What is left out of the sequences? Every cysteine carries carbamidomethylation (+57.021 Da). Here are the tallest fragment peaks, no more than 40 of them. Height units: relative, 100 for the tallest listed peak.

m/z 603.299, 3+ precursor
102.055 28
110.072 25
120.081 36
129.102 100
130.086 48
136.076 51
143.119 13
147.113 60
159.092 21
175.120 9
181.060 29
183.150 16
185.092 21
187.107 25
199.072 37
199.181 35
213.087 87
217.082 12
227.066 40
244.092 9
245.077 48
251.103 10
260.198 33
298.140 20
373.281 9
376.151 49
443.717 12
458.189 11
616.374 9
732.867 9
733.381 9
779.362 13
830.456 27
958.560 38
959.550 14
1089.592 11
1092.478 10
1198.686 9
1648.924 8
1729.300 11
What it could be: {"EDVPDYMKDVNELLK": 0.99}
Elemental formula: C79H126N18O28S
Intensity explained: 55%
Backbone bonds with an ion: 9 of 14
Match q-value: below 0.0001
Protein match: glycerophosphodiester phosphodiesterase (glpQ, A0A0B7GSJ1)
Residues: 314-328
Stretches of unproven order: E1-D2, P4-Y6, D9-V10, N11-E12
Annotation: 147.113 (y1 +K) | 260.198 (y2 +L) | 373.281 (y3 +L) | 616.374 (y5 +NE) | 830.456 (y7 +DV) | 958.560 (y8 +K) | 1089.592 (y9 +M) | 732.867 (y12++ +PDY) | 245.077 (b2 +ED) | 129.102 (y1-H2O) | 130.086 (y1-NH3) | 227.066 (b2-H2O) | 102.055 (a1) | 217.082 (a2) | 376.151 (int(PDY)) | 458.189 (int(DVNE)) | 136.076 (immonium Y)

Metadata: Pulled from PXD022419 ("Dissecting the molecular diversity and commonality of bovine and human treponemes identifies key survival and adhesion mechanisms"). The sample: material: cell pellet. Proteins were subjected to digestion with trypsin. Acquired on Q Exactive.